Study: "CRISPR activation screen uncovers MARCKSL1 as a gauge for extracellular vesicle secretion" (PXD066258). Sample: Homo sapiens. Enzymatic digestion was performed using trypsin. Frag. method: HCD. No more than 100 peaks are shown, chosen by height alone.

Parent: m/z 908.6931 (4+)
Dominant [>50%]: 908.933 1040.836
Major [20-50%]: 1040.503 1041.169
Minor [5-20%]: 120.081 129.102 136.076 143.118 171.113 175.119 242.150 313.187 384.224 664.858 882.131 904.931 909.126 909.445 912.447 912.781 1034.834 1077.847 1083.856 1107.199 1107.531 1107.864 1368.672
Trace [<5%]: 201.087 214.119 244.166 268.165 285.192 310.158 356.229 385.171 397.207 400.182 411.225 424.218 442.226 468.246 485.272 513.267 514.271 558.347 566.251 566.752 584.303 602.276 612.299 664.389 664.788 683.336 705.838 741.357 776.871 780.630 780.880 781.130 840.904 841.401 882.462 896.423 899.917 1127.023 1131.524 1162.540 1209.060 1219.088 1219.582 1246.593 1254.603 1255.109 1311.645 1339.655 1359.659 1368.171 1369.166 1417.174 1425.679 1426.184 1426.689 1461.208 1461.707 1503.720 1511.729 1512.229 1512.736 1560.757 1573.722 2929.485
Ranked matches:
1. GLAAAEPTAN[Deamidated]GGLALASIEDQGAAAGGYC[Carbamidomethyl]GSRDQVRR, confident, 98%
PTMs: deamidation on N10 and carbamidomethylation on C29; Calculated monoisotopic mass: 3630.7445 Da; Error: -0.3 ppm; Explained intensity: 60%; Bonds covered: 21 of 36; From protein: Neutral amino acid transporter B(0) (SLC1A5, Q15758); Residues the ladder does not order: G1-L2, G12-L13, S17-D20, G22-A23, G26-D33, Q34-R36
Matched peaks: 136.08 (Y immonium) | 143.12 (a(2)) | 171.11 (b(2)) | 175.12 (y(1)) | 201.09 (internal AE) | 214.12 (internal AAA) | 242.15 (b(3)) | 285.19 (a(4)) | 313.19 (b(4)) | 356.23 (a(5)) | 384.22 (b(5)) | 385.17 (internal PTAN[Deamidated]) | 485.27 (a(6)) | 513.27 (b(6)) | 514.27 (b(6) iso1) | 558.35 (y(4)) | 705.84 (y(12)^2) | 741.36 (y(13)^2) | 776.87 (y(14)^2) | 840.90 (y(16)^2) | 841.40 (y(16)^2 iso1) | 896.42 (y(17)-NH3^2) | 904.93 (y(17)^2) | 912.45 (y(27)^3) | 912.78 (y(27)^3 iso1) | 1040.50 (y(31)^3) | 1040.84 (y(31)^3 iso1) | 1041.17 (y(31)^3 iso2) | 1107.20 (y(33)^3) | 1107.53 (y(33)^3 iso1) | 1107.86 (y(33)^3 iso2) | 1127.02 (y(21)^2) | 1162.54 (y(22)^2) | 1219.09 (y(23)^2) | 1219.58 (y(23)^2 iso1) | 1254.60 (y(24)^2) | 1255.11 (y(24)^2 iso1) | 1339.66 (y(26)^2) | 1359.66 (y(27)-NH3^2) | 1368.17 (y(27)^2) | 1368.67 (y(27)^2 iso1) | 1369.17 (y(27)^2 iso2) | 1417.17 (y(28)-NH3^2) | 1425.68 (y(28)^2) | 1426.18 (y(28)^2 iso1) | 1426.69 (y(28)^2 iso2) | 1461.21 (y(29)^2) | 1461.71 (y(29)^2 iso1) | 1511.73 (y(30)^2) | 1512.23 (y(30)^2 iso1) | 1512.74 (y(30)^2 iso2)